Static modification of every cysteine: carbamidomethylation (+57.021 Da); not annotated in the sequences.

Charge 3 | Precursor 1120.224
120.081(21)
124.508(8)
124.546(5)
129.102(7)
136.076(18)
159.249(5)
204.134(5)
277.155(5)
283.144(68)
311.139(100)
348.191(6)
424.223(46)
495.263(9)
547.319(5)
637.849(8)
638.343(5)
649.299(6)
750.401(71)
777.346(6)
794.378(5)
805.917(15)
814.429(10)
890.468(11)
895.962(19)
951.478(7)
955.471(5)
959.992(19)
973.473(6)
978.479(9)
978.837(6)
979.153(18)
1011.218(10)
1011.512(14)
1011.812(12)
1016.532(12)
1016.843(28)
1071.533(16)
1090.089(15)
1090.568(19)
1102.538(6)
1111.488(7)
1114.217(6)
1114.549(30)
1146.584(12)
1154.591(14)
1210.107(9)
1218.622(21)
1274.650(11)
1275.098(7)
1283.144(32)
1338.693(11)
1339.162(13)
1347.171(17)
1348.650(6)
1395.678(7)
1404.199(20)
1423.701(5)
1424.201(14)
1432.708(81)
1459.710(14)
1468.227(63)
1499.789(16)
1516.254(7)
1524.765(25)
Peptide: FYLAGNQEQEFLQYQPQKQQGGTQSQKGK
Reliability: 99%
Formula: C148H224N42O48
Calculated monoisotopic mass: 3357.6378 Da
Backbone bonds with an ion: 18 of 28
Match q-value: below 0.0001
Observed mass: 3357.650 Da
Assigned peaks: 120.081 [Imm-F]; 129.102 [y1-18]; 136.076 [Imm-Y]; 204.134 [y2]; 277.155 [int(YL)]; 283.144 [a2]; 311.139 [b2]; 348.191 [int(YLA)]; 424.223 [b3]; 495.263 [b4]; 547.319 [y5]; 637.849 [y12^2+]; 649.299 [b6-17]; 750.401 [y14^2+]; 794.378 [b7]; 805.917 [y15-17^2+]; 814.429 [y15^2+]; 890.468 [y9]; 895.962 [y16^2+]; 951.478 [y17-17^2+]; 959.992 [y17^2+]; 979.153 [y26^3+]; 1016.532 [y18^2+]; 1016.843 [y27^3+]; 1114.217 [prec-18^3+]; 1114.549 [prec-17^3+]; 1146.584 [y11]; 1154.591 [y20^2+]; 1210.107 [y21-17^2+]; 1218.622 [y21^2+]; 1283.144 [y22^2+]; 1347.171 [y23^2+]; 1395.678 [y24-17^2+]; 1404.199 [y24^2+]; 1423.701 [y25-18^2+]; 1424.201 [y25-17^2+]; 1432.708 [y25^2+]; 1459.710 [y26-17^2+]; 1468.227 [y26^2+]; 1499.789 [y14]; 1516.254 [y27-17^2+]; 1524.765 [y27^2+]

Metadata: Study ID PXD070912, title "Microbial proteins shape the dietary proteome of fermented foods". The sample: material: tempeh; extract: SDS lysate, S-Trap tryptic peptides. Proteolysis: trypsin. Fragmentation by HCD; spectra measured on Orbitrap Exploris 480.